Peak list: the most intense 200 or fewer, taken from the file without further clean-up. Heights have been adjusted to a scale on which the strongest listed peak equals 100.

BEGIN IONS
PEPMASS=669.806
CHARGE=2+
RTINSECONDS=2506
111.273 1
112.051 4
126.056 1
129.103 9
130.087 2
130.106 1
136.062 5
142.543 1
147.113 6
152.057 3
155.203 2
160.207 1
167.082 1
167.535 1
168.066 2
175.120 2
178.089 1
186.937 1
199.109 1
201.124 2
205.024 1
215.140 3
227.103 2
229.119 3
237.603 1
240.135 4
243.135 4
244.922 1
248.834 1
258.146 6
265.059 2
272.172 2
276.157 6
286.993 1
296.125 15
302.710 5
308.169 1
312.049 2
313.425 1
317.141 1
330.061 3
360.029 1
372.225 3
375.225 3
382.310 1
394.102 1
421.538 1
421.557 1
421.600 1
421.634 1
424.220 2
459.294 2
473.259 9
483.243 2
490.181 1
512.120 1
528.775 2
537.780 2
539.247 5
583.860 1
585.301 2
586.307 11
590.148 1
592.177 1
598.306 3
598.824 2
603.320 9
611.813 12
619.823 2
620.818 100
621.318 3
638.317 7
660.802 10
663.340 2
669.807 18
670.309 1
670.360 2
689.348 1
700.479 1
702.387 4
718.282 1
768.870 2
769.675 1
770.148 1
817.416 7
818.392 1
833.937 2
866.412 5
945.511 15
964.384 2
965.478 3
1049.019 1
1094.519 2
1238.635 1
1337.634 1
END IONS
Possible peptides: {"S(+79.97)PEKDVPMVEK": "99%"}
Molecular formula: C54H92N13O22PS; Intensity explained: 71%; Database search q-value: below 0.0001; Precursor neutral mass: 1337.597 Da
Marked peaks: 129.103 y_1-H2O, 130.087 y_1-NH3, 130.106 y_1-H2O isotope, 147.113 y_1, 167.082 b_2-H3PO4, 199.109 internal-PE-CO, 201.124 internal-VE-CO, 227.103 internal-PE, 229.119 internal-VE, 258.146 y_2-H2O, 265.059 b_2, 276.157 y_2, 296.125 b_3-H3PO4, 375.225 y_3, 394.102 b_3, 424.220 b_4-H3PO4, 473.259 y_8^2+, 483.243 b_9-H3PO4^2+, 528.775 y_9-H2O^2+, 537.780 y_9^2+, 539.247 b_5-H3PO4, 586.307 y_10^2+, 603.320 y_5, 620.818 parent-H3PO4^2+, 621.318 parent-H3PO4^2+ isotope, 638.317 b_6-H3PO4, 660.802 parent-H2O^2+, 669.807 parent^2+, 670.309 parent^2+ isotope, 702.387 y_6, 718.282 b_6-H2O, 817.416 y_7, 866.412 b_8-H3PO4, 945.511 y_8, 964.384 b_8, 965.478 b_9-H3PO4, 1094.519 b_10-H3PO4

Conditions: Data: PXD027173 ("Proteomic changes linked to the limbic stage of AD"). The material is from Homo sapiens. Proteolysis was carried out with trypsin. Instrument used: Q Exactive HF. Fragmentation used: HCD.